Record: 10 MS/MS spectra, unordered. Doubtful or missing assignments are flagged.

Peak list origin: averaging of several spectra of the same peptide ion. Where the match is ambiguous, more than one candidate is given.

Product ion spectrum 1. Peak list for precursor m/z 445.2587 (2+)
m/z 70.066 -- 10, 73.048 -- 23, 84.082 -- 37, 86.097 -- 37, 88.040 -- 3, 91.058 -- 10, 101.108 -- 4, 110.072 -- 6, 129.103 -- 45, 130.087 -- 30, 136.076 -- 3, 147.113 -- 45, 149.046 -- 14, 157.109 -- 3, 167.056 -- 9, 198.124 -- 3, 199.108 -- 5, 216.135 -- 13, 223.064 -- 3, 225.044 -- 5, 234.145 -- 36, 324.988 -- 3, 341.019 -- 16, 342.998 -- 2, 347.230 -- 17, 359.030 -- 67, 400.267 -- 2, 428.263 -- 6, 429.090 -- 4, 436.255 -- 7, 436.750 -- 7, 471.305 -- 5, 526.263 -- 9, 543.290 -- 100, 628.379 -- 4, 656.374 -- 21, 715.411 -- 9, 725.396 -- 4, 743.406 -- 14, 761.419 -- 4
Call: RGTLDLSK
Assignment confidence: very strong
Peak identities:
m/z 70.066 -- 10 = unknown, 73.048 -- 23 = unknown, 84.082 -- 37 = K-NH3 immonium, 86.097 -- 37 = L/I immonium, 88.040 -- 3 = D immonium, 91.058 -- 10 = unknown, 101.108 -- 4 = K immonium, 110.072 -- 6 = unknown, 129.103 -- 45 = y1-H2O, 130.087 -- 30 = y1-NH3, 136.076 -- 3 = unknown, 147.113 -- 45 = y1, 149.046 -- 14 = unknown, 157.109 -- 3 = unknown, 167.056 -- 9 = unknown, 198.124 -- 3 = unknown, 199.108 -- 5 = unknown, 216.135 -- 13 = y2-H2O, 223.064 -- 3 = unknown, 225.044 -- 5 = unknown, 234.145 -- 36 = y2, 324.988 -- 3 = unknown, 341.019 -- 16 = unknown, 342.998 -- 2 = unknown, 347.230 -- 17 = y3, 359.030 -- 67 = unknown, 400.267 -- 2 = a4, 428.263 -- 6 = b4, 429.090 -- 4 = unknown, 436.255 -- 7 = p-H2O++, 436.750 -- 7 = p-NH3++, 471.305 -- 5 = unknown, 526.263 -- 9 = b5-NH3, 543.290 -- 100 = b5, 628.379 -- 4 = a6, 656.374 -- 21 = b6, 715.411 -- 9 = a7, 725.396 -- 4 = b7-H2O, 743.406 -- 14 = b7, 761.419 -- 4 = unknown

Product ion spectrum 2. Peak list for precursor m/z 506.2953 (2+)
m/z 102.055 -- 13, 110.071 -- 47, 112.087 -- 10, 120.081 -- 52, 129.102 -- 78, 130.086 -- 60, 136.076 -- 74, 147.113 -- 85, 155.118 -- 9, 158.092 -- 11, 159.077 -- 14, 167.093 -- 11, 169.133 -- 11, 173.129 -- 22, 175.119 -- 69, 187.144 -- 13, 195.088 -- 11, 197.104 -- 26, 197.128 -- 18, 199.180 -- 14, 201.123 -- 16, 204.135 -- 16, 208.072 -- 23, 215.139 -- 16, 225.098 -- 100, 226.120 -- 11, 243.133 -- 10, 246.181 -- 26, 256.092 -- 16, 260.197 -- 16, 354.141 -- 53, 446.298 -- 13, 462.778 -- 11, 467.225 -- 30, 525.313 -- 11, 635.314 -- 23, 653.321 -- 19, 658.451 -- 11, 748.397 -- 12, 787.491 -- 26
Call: SHELVSLVK
Assignment confidence: very strong
Peak identities:
m/z 102.055 -- 13 = E immonium, 110.071 -- 47 = H immonium, 112.087 -- 10 = unknown, 120.081 -- 52 = unknown, 129.102 -- 78 = y1-H2O, 130.086 -- 60 = y1-NH3, 136.076 -- 74 = unknown, 147.113 -- 85 = y1, 155.118 -- 9 = unknown, 158.092 -- 11 = unknown, 159.077 -- 14 = unknown, 167.093 -- 11 = unknown, 169.133 -- 11 = unknown, 173.129 -- 22 = internal-SL-CO, 175.119 -- 69 = unknown, 187.144 -- 13 = unknown, 195.088 -- 11 = unknown, 197.104 -- 26 = a2, 197.128 -- 18 = unknown, 199.180 -- 14 = unknown, 201.123 -- 16 = internal-SL, 204.135 -- 16 = unknown, 208.072 -- 23 = unknown, 215.139 -- 16 = y4-NH3++, 225.098 -- 100 = b2, 226.120 -- 11 = unknown, 243.133 -- 10 = internal-EL, 246.181 -- 26 = y2, 256.092 -- 16 = unknown, 260.197 -- 16 = unknown, 354.141 -- 53 = b3, 446.298 -- 13 = y4, 462.778 -- 11 = y8++, 467.225 -- 30 = b4, 525.313 -- 11 = unknown, 635.314 -- 23 = b6-H2O, 653.321 -- 19 = b6, 658.451 -- 11 = y6, 748.397 -- 12 = b7-H2O, 787.491 -- 26 = y7

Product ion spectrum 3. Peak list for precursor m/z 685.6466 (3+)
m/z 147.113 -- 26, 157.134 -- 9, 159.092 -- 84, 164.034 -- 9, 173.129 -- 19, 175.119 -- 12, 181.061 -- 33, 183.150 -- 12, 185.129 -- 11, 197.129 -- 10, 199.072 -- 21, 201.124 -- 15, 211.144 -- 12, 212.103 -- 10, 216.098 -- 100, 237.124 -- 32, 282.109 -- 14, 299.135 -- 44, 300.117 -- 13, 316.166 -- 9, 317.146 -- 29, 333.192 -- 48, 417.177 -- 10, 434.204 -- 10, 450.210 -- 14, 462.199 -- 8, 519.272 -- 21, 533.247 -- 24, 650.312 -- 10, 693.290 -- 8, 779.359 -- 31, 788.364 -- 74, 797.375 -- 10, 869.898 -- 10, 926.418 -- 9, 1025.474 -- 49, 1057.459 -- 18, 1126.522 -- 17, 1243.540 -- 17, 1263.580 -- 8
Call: SQTYPGGTHTPMFMWWK
Assignment confidence: very strong
Peak identities:
m/z 147.113 -- 26 = y1, 157.134 -- 9 = unknown, 159.092 -- 84 = W immonium, 164.034 -- 9 = unknown, 173.129 -- 19 = unknown, 175.119 -- 12 = unknown, 181.061 -- 33 = unknown, 183.150 -- 12 = unknown, 185.129 -- 11 = unknown, 197.129 -- 10 = unknown, 199.072 -- 21 = b2-NH3, 201.124 -- 15 = unknown, 211.144 -- 12 = unknown, 212.103 -- 10 = internal-PGG, 216.098 -- 100 = b2, 237.124 -- 32 = unknown, 282.109 -- 14 = unknown, 299.135 -- 44 = b3-H2O, 300.117 -- 13 = b3-NH3, 316.166 -- 9 = y2-NH3, 317.146 -- 29 = b3, 333.192 -- 48 = y2, 417.177 -- 10 = unknown, 434.204 -- 10 = unknown, 450.210 -- 14 = internal-PGGTH, 462.199 -- 8 = b4-H2O, 519.272 -- 21 = y3, 533.247 -- 24 = unknown, 650.312 -- 10 = y4, 693.290 -- 8 = internal-PMFMW, 779.359 -- 31 = y13-H2O++, 788.364 -- 74 = y13++, 797.375 -- 10 = y5, 869.898 -- 10 = y14++, 926.418 -- 9 = unknown, 1025.474 -- 49 = y7, 1057.459 -- 18 = unknown, 1126.522 -- 17 = y8, 1243.540 -- 17 = unknown, 1263.580 -- 8 = y9

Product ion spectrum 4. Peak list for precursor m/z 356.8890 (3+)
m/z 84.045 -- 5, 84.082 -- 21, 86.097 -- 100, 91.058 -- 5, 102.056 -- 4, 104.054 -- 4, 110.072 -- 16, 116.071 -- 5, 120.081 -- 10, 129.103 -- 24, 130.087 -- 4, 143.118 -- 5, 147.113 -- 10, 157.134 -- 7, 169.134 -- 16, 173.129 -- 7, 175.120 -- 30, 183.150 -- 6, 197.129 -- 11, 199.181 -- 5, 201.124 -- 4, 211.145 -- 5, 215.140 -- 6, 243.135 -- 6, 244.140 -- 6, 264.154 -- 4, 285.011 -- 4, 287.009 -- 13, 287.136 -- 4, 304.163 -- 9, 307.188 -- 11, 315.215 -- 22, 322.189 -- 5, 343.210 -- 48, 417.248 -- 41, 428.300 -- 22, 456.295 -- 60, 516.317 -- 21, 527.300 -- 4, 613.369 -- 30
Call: RSVLPVIER
Assignment confidence: very strong
Peak identities:
m/z 84.045 -- 5 = E-H2O immonium, 84.082 -- 21 = unknown, 86.097 -- 100 = L/I immonium, 91.058 -- 5 = unknown, 102.056 -- 4 = E immonium, 104.054 -- 4 = unknown, 110.072 -- 16 = unknown, 116.071 -- 5 = unknown, 120.081 -- 10 = unknown, 129.103 -- 24 = unknown, 130.087 -- 4 = unknown, 143.118 -- 5 = unknown, 147.113 -- 10 = unknown, 157.134 -- 7 = unknown, 169.134 -- 16 = internal-PV-CO, 173.129 -- 7 = unknown, 175.120 -- 30 = y1, 183.150 -- 6 = internal-LP-CO, 197.129 -- 11 = internal-PV, 199.181 -- 5 = unknown, 201.124 -- 4 = unknown, 211.145 -- 5 = internal-LP, 215.140 -- 6 = internal-IE-CO, 243.135 -- 6 = internal-IE, 244.140 -- 6 = b2, 264.154 -- 4 = unknown, 285.011 -- 4 = unknown, 287.009 -- 13 = unknown, 287.136 -- 4 = y2-NH3, 304.163 -- 9 = y2, 307.188 -- 11 = y5++, 315.215 -- 22 = a3, 322.189 -- 5 = unknown, 343.210 -- 48 = b3, 417.248 -- 41 = y3, 428.300 -- 22 = a4, 456.295 -- 60 = b4, 516.317 -- 21 = y4, 527.300 -- 4 = unknown, 613.369 -- 30 = y5

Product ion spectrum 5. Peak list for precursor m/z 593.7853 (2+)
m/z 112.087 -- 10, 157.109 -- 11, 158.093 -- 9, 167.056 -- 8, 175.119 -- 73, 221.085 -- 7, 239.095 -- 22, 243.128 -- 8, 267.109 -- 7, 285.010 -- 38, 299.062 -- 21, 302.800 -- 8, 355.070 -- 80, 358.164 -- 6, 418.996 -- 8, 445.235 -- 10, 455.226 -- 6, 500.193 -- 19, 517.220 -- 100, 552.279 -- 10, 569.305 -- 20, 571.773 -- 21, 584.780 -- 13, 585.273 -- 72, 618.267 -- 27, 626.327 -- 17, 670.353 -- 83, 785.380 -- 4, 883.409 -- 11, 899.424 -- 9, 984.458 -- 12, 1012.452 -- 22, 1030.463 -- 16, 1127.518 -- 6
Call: RMNDTPPAER
Assignment confidence: very strong
Peak identities:
m/z 112.087 -- 10 = R-NH3 immonium, 157.109 -- 11 = y1-H2O, 158.093 -- 9 = y1-NH3, 167.056 -- 8 = unknown, 175.119 -- 73 = y1, 221.085 -- 7 = unknown, 239.095 -- 22 = unknown, 243.128 -- 8 = unknown, 267.109 -- 7 = unknown, 285.010 -- 38 = unknown, 299.062 -- 21 = unknown, 302.800 -- 8 = unknown, 355.070 -- 80 = unknown, 358.164 -- 6 = b6++, 418.996 -- 8 = unknown, 445.235 -- 10 = unknown, 455.226 -- 6 = y4-NH3, 500.193 -- 19 = b4-NH3, 517.220 -- 100 = b4, 552.279 -- 10 = y5-NH3, 569.305 -- 20 = y5, 571.773 -- 21 = unknown, 584.780 -- 13 = p-H2O++, 585.273 -- 72 = p-NH3++, 618.267 -- 27 = b5, 626.327 -- 17 = unknown, 670.353 -- 83 = y6, 785.380 -- 4 = y7, 883.409 -- 11 = b8, 899.424 -- 9 = y8, 984.458 -- 12 = a9, 1012.452 -- 22 = b9, 1030.463 -- 16 = y9, 1127.518 -- 6 = unknown

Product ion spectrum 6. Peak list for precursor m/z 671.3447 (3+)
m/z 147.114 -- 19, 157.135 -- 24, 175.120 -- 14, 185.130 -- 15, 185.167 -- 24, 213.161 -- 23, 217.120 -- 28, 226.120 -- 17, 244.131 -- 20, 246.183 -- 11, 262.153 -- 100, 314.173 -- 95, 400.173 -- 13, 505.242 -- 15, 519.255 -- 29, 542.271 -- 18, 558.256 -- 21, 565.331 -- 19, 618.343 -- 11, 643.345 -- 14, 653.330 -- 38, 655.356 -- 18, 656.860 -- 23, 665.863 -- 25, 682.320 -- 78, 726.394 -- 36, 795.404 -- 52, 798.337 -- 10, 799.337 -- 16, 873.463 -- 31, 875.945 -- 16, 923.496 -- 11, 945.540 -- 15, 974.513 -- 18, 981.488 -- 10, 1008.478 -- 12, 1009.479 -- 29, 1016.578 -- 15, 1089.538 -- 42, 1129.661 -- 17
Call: RQQEIAFTDKLYAADSR
Assignment confidence: very strong
Peak identities:
m/z 147.114 -- 19 = unknown, 157.135 -- 24 = internal-IA-CO, 175.120 -- 14 = y1, 185.130 -- 15 = internal-IA, 185.167 -- 24 = unknown, 213.161 -- 23 = unknown, 217.120 -- 28 = unknown, 226.120 -- 17 = unknown, 244.131 -- 20 = internal-DK, 246.183 -- 11 = unknown, 262.153 -- 100 = y2, 314.173 -- 95 = internal-EIA, 400.173 -- 13 = unknown, 505.242 -- 15 = unknown, 519.255 -- 29 = y5, 542.271 -- 18 = b4, 558.256 -- 21 = unknown, 565.331 -- 19 = unknown, 618.343 -- 11 = unknown, 643.345 -- 14 = unknown, 653.330 -- 38 = unknown, 655.356 -- 18 = b5, 656.860 -- 23 = b11-H2O++, 665.863 -- 25 = b11++, 682.320 -- 78 = y6, 726.394 -- 36 = b6, 795.404 -- 52 = y7, 798.337 -- 10 = unknown, 799.337 -- 16 = unknown, 873.463 -- 31 = b7, 875.945 -- 16 = b15++, 923.496 -- 11 = y8, 945.540 -- 15 = unknown, 974.513 -- 18 = b8, 981.488 -- 10 = unknown, 1008.478 -- 12 = unknown, 1009.479 -- 29 = unknown, 1016.578 -- 15 = unknown, 1089.538 -- 42 = b9, 1129.661 -- 17 = unknown

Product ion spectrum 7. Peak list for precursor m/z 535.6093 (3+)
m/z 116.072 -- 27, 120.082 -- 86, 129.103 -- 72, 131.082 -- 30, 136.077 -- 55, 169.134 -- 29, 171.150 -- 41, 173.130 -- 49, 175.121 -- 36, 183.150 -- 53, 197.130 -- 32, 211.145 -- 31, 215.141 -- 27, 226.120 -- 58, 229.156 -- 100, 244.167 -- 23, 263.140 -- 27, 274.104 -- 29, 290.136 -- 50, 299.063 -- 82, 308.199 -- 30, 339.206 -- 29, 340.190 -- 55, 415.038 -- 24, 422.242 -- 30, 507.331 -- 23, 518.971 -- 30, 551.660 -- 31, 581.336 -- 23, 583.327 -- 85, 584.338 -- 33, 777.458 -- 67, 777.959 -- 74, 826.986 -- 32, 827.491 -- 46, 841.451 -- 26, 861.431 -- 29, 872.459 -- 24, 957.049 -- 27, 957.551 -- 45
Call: SADLISIGPM(ox)LQGMR
Assignment confidence: weak
Lower-ranked matches: SADLISIGPMLQGM(ox)R (very weak)
Same sequence; the site is what is uncertain.
Peak identities, assuming the first:
m/z 116.072 -- 27 = unknown, 120.082 -- 86 = unknown, 129.103 -- 72 = unknown, 131.082 -- 30 = a2, 136.077 -- 55 = unknown, 169.134 -- 29 = unknown, 171.150 -- 41 = unknown, 173.130 -- 49 = unknown, 175.121 -- 36 = y1, 183.150 -- 53 = unknown, 197.130 -- 32 = unknown, 211.145 -- 31 = unknown, 215.141 -- 27 = unknown, 226.120 -- 58 = unknown, 229.156 -- 100 = unknown, 244.167 -- 23 = unknown, 263.140 -- 27 = unknown, 274.104 -- 29 = b3, 290.136 -- 50 = unknown, 299.063 -- 82 = unknown, 308.199 -- 30 = unknown, 339.206 -- 29 = unknown, 340.190 -- 55 = unknown, 415.038 -- 24 = unknown, 422.242 -- 30 = unknown, 507.331 -- 23 = unknown, 518.971 -- 30 = unknown, 551.660 -- 31 = unknown, 581.336 -- 23 = unknown, 583.327 -- 85 = unknown, 584.338 -- 33 = unknown, 777.458 -- 67 = unknown, 777.959 -- 74 = unknown, 826.986 -- 32 = unknown, 827.491 -- 46 = unknown, 841.451 -- 26 = unknown, 861.431 -- 29 = unknown, 872.459 -- 24 = unknown, 957.049 -- 27 = unknown, 957.551 -- 45 = unknown

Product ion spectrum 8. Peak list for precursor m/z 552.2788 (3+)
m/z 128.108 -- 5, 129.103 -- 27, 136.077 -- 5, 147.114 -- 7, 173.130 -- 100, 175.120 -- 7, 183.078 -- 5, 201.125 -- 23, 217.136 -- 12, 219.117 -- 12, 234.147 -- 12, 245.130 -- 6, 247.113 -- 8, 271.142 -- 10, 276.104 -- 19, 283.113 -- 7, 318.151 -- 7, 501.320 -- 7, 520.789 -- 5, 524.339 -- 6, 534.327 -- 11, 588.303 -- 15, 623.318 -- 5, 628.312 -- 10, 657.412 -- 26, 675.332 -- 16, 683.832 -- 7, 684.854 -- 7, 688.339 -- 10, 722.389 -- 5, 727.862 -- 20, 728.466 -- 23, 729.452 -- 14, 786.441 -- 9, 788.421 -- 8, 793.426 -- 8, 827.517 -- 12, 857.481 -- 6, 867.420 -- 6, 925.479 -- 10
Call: SIAQAMQHLSPQESK
Assignment confidence: very strong
Peak identities:
m/z 128.108 -- 5 = unknown, 129.103 -- 27 = y1-H2O, 136.077 -- 5 = unknown, 147.114 -- 7 = y1, 173.130 -- 100 = a2, 175.120 -- 7 = unknown, 183.078 -- 5 = unknown, 201.125 -- 23 = b2, 217.136 -- 12 = unknown, 219.117 -- 12 = unknown, 234.147 -- 12 = y2, 245.130 -- 6 = unknown, 247.113 -- 8 = unknown, 271.142 -- 10 = internal-AQA, 276.104 -- 19 = unknown, 283.113 -- 7 = unknown, 318.151 -- 7 = unknown, 501.320 -- 7 = unknown, 520.789 -- 5 = unknown, 524.339 -- 6 = unknown, 534.327 -- 11 = unknown, 588.303 -- 15 = y5, 623.318 -- 5 = unknown, 628.312 -- 10 = y11++, 657.412 -- 26 = unknown, 675.332 -- 16 = y6, 683.832 -- 7 = y12-NH3++, 684.854 -- 7 = unknown, 688.339 -- 10 = unknown, 722.389 -- 5 = unknown, 727.862 -- 20 = y13++, 728.466 -- 23 = unknown, 729.452 -- 14 = unknown, 786.441 -- 9 = unknown, 788.421 -- 8 = y7, 793.426 -- 8 = unknown, 827.517 -- 12 = unknown, 857.481 -- 6 = unknown, 867.420 -- 6 = b8, 925.479 -- 10 = y8

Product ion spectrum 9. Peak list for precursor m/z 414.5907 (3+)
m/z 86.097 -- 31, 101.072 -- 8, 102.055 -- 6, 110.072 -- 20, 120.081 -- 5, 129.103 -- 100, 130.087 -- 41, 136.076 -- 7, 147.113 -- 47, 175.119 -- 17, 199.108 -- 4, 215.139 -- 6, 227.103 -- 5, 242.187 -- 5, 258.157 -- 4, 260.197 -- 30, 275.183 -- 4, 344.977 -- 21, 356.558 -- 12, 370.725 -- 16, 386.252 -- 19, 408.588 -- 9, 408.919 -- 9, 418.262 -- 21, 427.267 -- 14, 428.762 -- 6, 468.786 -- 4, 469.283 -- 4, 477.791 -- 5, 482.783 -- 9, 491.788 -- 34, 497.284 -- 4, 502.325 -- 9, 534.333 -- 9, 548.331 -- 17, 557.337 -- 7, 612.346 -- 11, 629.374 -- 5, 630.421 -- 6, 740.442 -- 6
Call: RTKPEKLELK
Assignment confidence: very strong
Peak identities:
m/z 86.097 -- 31 = L/I immonium, 101.072 -- 8 = unknown, 102.055 -- 6 = E immonium, 110.072 -- 20 = unknown, 120.081 -- 5 = unknown, 129.103 -- 100 = y1-H2O, 130.087 -- 41 = y1-NH3, 136.076 -- 7 = unknown, 147.113 -- 47 = y1, 175.119 -- 17 = unknown, 199.108 -- 4 = internal-PE-CO, 215.139 -- 6 = unknown, 227.103 -- 5 = internal-PE, 242.187 -- 5 = y2-H2O, 258.157 -- 4 = b2, 260.197 -- 30 = y2, 275.183 -- 4 = unknown, 344.977 -- 21 = unknown, 356.558 -- 12 = unknown, 370.725 -- 16 = b6++, 386.252 -- 19 = b3, 408.588 -- 9 = p-H2O+++, 408.919 -- 9 = p-NH3+++, 418.262 -- 21 = b7-H2O++, 427.267 -- 14 = b7++, 428.762 -- 6 = y7++, 468.786 -- 4 = unknown, 469.283 -- 4 = unknown, 477.791 -- 5 = unknown, 482.783 -- 9 = b8-H2O++, 491.788 -- 34 = b8++, 497.284 -- 4 = unknown, 502.325 -- 9 = y4, 534.333 -- 9 = y9-H2O++, 548.331 -- 17 = b9++, 557.337 -- 7 = unknown, 612.346 -- 11 = b5, 629.374 -- 5 = unknown, 630.421 -- 6 = y5, 740.442 -- 6 = b6

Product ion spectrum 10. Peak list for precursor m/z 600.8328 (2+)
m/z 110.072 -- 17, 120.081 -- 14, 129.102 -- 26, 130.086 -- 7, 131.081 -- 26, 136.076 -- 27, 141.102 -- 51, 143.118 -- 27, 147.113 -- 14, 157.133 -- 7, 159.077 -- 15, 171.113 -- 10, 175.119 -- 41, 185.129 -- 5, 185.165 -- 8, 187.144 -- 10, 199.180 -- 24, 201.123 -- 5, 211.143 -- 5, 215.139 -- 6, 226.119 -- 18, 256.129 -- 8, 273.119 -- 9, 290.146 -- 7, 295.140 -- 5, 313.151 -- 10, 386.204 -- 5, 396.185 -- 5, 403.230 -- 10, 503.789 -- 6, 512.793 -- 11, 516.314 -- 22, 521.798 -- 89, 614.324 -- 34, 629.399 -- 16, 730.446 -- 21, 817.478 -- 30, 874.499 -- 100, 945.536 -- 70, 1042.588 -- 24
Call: SAPAGSTILIDR
Assignment confidence: very strong
Peak identities:
m/z 110.072 -- 17 = unknown, 120.081 -- 14 = unknown, 129.102 -- 26 = unknown, 130.086 -- 7 = unknown, 131.081 -- 26 = a2, 136.076 -- 27 = unknown, 141.102 -- 51 = unknown, 143.118 -- 27 = unknown, 147.113 -- 14 = unknown, 157.133 -- 7 = unknown, 159.077 -- 15 = b2, 171.113 -- 10 = unknown, 175.119 -- 41 = y1, 185.129 -- 5 = unknown, 185.165 -- 8 = unknown, 187.144 -- 10 = internal-TI-CO, 199.180 -- 24 = unknown, 201.123 -- 5 = unknown, 211.143 -- 5 = unknown, 215.139 -- 6 = internal-TI, 226.119 -- 18 = internal-PAG, 256.129 -- 8 = b3, 273.119 -- 9 = y2-NH3, 290.146 -- 7 = y2, 295.140 -- 5 = unknown, 313.151 -- 10 = internal-PAGS, 386.204 -- 5 = y3-NH3, 396.185 -- 5 = unknown, 403.230 -- 10 = y3, 503.789 -- 6 = unknown, 512.793 -- 11 = y10-H2O++, 516.314 -- 22 = y4, 521.798 -- 89 = y10++, 614.324 -- 34 = unknown, 629.399 -- 16 = y5, 730.446 -- 21 = y6, 817.478 -- 30 = y7, 874.499 -- 100 = y8, 945.536 -- 70 = y9, 1042.588 -- 24 = y10

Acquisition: Derived from Escherichia coli. Fragmented by HCD.